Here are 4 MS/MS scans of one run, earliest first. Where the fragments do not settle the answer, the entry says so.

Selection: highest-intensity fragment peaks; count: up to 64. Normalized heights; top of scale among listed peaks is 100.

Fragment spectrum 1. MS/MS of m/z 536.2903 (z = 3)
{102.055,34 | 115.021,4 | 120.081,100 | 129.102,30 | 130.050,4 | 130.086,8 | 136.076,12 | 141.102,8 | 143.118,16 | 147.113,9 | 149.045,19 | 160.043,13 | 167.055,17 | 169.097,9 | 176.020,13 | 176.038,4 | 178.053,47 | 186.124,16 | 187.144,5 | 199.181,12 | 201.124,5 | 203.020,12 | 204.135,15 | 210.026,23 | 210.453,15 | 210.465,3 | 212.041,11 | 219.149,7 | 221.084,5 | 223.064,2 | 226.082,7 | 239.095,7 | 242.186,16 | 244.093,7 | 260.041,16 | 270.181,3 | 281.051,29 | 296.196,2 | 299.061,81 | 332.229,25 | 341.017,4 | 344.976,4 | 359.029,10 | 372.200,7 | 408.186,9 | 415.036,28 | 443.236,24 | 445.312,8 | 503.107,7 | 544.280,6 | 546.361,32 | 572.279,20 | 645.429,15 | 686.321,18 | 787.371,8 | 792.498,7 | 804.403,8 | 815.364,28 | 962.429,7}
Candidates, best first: {"RTNAENEFVTIK(+57.02)K": "more likely than not, 75%", "other": "less likely, 25%"}
Observed mass: 1605.849 Da
Fragment matches:
147.113	y1
332.229	y2
445.312	y3
546.361	y4
645.429	y5
792.498	y6
372.200	b3
443.236	b4
572.279	b5
686.321	b6
815.364	b7
408.186	b7^2
962.429	b8
129.102	y1-H2O
130.086	y1-NH3
544.280	a5
787.371	a7
102.055	imm E
120.081	imm F

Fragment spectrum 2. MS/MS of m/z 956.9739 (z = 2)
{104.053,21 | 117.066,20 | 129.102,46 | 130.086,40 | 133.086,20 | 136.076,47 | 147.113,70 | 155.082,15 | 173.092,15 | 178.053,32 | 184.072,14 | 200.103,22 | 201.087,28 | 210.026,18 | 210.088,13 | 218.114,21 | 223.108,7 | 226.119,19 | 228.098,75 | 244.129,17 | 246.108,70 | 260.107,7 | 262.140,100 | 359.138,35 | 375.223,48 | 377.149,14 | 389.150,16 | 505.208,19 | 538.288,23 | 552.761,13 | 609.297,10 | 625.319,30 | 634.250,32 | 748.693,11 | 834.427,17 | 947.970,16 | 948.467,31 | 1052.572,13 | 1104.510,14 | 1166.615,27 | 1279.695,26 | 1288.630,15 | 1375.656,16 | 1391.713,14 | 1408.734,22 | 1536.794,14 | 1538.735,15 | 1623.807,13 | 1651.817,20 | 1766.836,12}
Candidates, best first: {"(+57.02)-STMQELNSRLASYLDK": "more likely than not, 70%", "other": "less likely, 30%"}
Observed mass: 1911.933 Da
Fragment matches:
147.113	y1
262.140	y2
375.223	y3
538.288	y4
625.319	y5
1052.572	y9
1166.615	y10
1279.695	y11
1408.734	y12
1536.794	y13
834.427	y14^2
246.108	b2
377.149	b3
505.208	b4
634.250	b5
1104.510	b9
552.761	b9^2
609.297	b10^2
1288.630	b11
1375.656	b12
1538.735	b13
1651.817	b14
1766.836	b15
129.102	y1-H2O
130.086	y1-NH3
244.129	y2-H2O
1391.713	y12-NH3
228.098	b2-H2O
359.138	b3-H2O
117.066	a1
218.114	a2
1623.807	a14
947.970	precursor-H2O^2
948.467	precursor-NH3^2
260.107	internal-MQ
389.150	internal-MQE
104.053	imm M
136.076	imm Y

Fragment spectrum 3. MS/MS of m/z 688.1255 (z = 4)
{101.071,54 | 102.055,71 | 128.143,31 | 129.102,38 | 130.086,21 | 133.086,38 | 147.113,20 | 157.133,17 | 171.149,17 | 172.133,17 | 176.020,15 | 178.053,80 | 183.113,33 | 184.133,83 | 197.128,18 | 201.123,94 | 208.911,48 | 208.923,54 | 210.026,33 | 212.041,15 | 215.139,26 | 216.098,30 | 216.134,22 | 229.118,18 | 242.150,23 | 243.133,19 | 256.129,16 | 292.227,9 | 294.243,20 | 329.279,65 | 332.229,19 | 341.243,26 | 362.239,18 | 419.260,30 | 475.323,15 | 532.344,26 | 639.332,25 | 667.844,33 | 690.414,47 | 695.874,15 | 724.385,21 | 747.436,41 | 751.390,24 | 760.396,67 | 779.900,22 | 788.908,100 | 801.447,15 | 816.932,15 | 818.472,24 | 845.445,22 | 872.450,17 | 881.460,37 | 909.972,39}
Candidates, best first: {"EVTQLRH(+57.02)GVQELEIELQSQLSKK": "about even, 55%", "(+57.02)-EVTQLRHGVQELEIELQSQLSKK": "less likely, 5%", "other": "about even, 40%"}
Observed mass: 2748.473 Da
Fragment matches (best match):
147.113	y1
362.239	y3
475.323	y4
690.414	y6
818.472	y7
229.118	b2
667.844	b11^2
724.385	b12^2
788.908	b13^2
845.445	b14^2
909.972	b15^2
129.102	y1-H2O
130.086	y1-NH3
801.447	y7-NH3
779.900	b13-H2O^2
102.055	a1
201.123	a2
101.071	imm Q

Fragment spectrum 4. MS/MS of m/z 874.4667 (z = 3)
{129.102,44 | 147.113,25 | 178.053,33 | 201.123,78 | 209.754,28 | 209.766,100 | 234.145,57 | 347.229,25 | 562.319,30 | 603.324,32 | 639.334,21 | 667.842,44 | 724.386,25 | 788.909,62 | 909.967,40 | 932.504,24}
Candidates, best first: {"EVTQLRH(+57.02)GVQELEIELQSQLSK": "less likely, 25%", "(+57.02)-EVTQLRHGVQELEIELQSQLSK": "less likely, 5%", "other": "more likely than not, 70%"}
Observed mass: 2620.378 Da
Fragment matches (best match):
147.113	y1
234.145	y2
347.229	y3
562.319	y5
932.504	y8
603.324	b10^2
667.842	b11^2
724.386	b12^2
788.909	b13^2
909.967	b15^2
129.102	y1-H2O
201.123	a2

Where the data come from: The sample comes from Macrostomum lignano. Proteins were cut into peptides with trypsin. Note that the data were acquired on Q Exactive with HCD fragmentation.